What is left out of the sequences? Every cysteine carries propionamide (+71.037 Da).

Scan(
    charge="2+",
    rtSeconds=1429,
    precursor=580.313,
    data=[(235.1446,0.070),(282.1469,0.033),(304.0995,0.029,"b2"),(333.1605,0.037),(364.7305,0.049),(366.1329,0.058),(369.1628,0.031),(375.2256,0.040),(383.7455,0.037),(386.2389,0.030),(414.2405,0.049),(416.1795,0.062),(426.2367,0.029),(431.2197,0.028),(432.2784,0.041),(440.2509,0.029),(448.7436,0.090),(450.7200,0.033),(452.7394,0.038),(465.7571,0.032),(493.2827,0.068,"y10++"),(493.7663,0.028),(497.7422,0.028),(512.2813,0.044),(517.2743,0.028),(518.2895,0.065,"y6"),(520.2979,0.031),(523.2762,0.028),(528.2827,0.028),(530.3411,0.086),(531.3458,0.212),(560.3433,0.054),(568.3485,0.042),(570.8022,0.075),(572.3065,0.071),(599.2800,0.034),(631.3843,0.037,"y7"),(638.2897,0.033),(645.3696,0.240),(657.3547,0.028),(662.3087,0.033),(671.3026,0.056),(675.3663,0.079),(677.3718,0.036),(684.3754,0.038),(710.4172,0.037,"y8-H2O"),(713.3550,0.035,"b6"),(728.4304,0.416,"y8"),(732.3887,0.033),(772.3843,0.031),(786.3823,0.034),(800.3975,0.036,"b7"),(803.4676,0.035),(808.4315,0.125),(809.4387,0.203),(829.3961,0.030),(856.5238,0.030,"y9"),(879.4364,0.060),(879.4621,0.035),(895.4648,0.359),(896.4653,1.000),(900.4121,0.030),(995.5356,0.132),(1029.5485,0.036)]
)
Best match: CEKPLASAAAK [high]
Mods: only the fixed ones
Matched intensity: 15%
Backbone bonds with an ion: 7 of 10
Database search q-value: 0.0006
Protein: Transportin-3 (TNPO3, Q9Y5L0)
Protein's organism: Homo sapiens
Peptide ends: one end was not made by the enzyme

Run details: The biological source of the sample is Homo sapiens. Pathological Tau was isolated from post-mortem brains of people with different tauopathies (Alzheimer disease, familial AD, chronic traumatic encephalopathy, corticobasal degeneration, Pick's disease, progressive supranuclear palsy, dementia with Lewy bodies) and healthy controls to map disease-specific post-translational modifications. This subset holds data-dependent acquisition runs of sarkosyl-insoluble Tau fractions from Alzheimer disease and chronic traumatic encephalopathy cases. Recorded for this sample: material: cerebral cortex; clinical group: Alzheimer disease; extract: sarkosyl-insoluble fraction. Enzyme: trypsin. Data acquired on timsTOF Pro.